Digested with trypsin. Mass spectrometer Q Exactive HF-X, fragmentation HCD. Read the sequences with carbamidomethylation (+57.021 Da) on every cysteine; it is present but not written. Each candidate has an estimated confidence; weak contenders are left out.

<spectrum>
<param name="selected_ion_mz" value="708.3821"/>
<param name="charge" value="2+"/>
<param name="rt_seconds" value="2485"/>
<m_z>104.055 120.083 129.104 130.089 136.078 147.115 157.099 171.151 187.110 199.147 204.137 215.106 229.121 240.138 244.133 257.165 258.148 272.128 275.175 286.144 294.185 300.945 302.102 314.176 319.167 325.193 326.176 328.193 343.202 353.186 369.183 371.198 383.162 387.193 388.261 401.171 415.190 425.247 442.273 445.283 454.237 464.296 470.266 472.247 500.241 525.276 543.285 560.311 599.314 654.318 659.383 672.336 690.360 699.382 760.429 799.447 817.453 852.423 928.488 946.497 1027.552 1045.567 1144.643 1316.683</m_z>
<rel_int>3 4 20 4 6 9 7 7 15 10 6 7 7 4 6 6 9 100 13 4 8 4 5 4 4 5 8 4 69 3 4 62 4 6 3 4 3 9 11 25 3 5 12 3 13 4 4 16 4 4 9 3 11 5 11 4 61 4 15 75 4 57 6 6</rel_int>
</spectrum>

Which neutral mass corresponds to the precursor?
Computed: 1414.750 Da. Method: (m/z − 1.00728) × 2.

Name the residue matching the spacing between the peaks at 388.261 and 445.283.
Here the gap is 57.022, a match for glycine (G) with its residue mass of 57.021.

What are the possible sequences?
1. VGDVVEGTVDGIQK | 99%

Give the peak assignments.
- b3, 272.128
- y9, 946.497
- a4, 343.202
- b4, 371.198
- y8, 817.453
- y10, 1045.567
- y4, 445.283
- a2, 129.104
- y5, 560.311
- int(DV-CO), 187.110
- y9-H2O, 928.488
- y2, 275.175
- b5, 470.266
- y7, 760.429
- a5, 442.273
- int(VV), 199.147
- y2-NH3, 258.148
- y1, 147.115
- y6, 659.383
- b2, 157.099
- int(VV-CO), 171.151
- int(VE), 229.121
- int(DV), 215.106
- y13, 1316.683
- a3, 244.133
- int(VEGT), 387.193
- y11, 1144.643
- y2-H2O, 257.165
- parent-H2O^2+, 699.382
- y10-H2O, 1027.552
- b6, 599.314
- y1-NH3, 130.089
- y5-NH3, 543.285
- int(VVE), 328.193
- int(VEG), 286.144
- y8-H2O, 799.447
- int(DVV), 314.176
- b4-H2O, 353.186
- y3, 388.261